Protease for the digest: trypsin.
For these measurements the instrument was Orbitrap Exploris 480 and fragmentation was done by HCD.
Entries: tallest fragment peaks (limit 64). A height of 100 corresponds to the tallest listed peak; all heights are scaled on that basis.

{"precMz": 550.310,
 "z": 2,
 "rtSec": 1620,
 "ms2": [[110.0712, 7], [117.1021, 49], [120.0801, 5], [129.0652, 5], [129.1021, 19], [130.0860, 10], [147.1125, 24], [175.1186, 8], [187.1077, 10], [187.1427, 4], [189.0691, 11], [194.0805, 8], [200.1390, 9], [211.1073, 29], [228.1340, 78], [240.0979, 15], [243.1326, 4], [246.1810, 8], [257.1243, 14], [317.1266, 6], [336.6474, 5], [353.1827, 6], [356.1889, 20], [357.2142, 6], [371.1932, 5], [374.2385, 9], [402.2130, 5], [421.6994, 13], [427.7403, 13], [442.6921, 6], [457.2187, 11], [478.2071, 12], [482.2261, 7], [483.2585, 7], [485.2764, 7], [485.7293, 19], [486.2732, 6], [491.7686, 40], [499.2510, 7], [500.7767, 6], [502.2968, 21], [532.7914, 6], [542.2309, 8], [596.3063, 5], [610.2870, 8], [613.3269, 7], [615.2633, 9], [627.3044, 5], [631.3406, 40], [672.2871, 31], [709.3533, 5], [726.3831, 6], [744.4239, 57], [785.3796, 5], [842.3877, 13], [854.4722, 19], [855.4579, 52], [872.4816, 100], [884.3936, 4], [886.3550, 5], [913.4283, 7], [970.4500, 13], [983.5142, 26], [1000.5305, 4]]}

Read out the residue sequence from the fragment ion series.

With a charge of 2+, the precursor at m/z 550.310 amounts to 1098.605 Da as a neutral molecule.

Reading from the C-terminal end, the y series starts at water plus a proton (19.018):
y1 147.1125: +128.0947 = K
y2 246.1810: +99.0685 = V
y3 374.2385: +128.0575 = Q
y4 502.2968: +128.0583 = Q
y5 631.3406: +129.0438 = E
y6 744.4239: +113.0833 = L/I
y7 872.4816: +128.0577 = Q
Step from the final y ion to the whole peptide (MH+): 227.13 = possibly A + R, or L/I + N, or Q + V

b series, read from the N-terminus, starting from a proton (1.007):
b2 228.1340: +227.1267 = possibly A + R, or L/I + N, or Q + V
b3 356.1889: +128.0549 = Q
b 726.3831: +370.1942 = residues not identified by this step
Interval from the last b ion to the full peptide (MH+ less H2O): 355.22 = residues not identified by this step

Result: [227.1267]QLEQQVK, incomplete where a mass is shown. I and L are not distinguished.

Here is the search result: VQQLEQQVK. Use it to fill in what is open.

227.1267: VQ, 227.127 by calculation
The whole peptide comes to 1098.603 Da, against 1098.605 measured.

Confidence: confident, 99%
Annotated peaks: y1-H2O 129.1021; y1-NH3 130.0860; y1 147.1125; a2 200.1390; b2-NH3 211.1073; b2 228.1340; int. LE 243.1326; y2 246.1810; int. QQ 257.1243; int. QLE-H2O 353.1827; b3 356.1889; y3-NH3 357.2142; int. QLE 371.1932; y3 374.2385; y7-H2O 2+ 427.7403; y8-H2O 2+ 491.7686; int. QQLE 499.2510; y8 2+ 500.7767; y4 502.2968; y5-H2O 613.3269; y5 631.3406; b6-NH3 709.3533; b6 726.3831; y6 744.4239; y7-H2O 854.4722; y7-NH3 855.4579; y7 872.4816; y8-NH3 983.5142
Likely also present: MGAGLGHGMDR (2+, m/z 551.25): y1 175.1186; b2 189.0691; b4 317.1266; y4 478.2071; y5 615.2633; y6 672.2871; y8 842.3877; y9 913.4283; y10 970.4500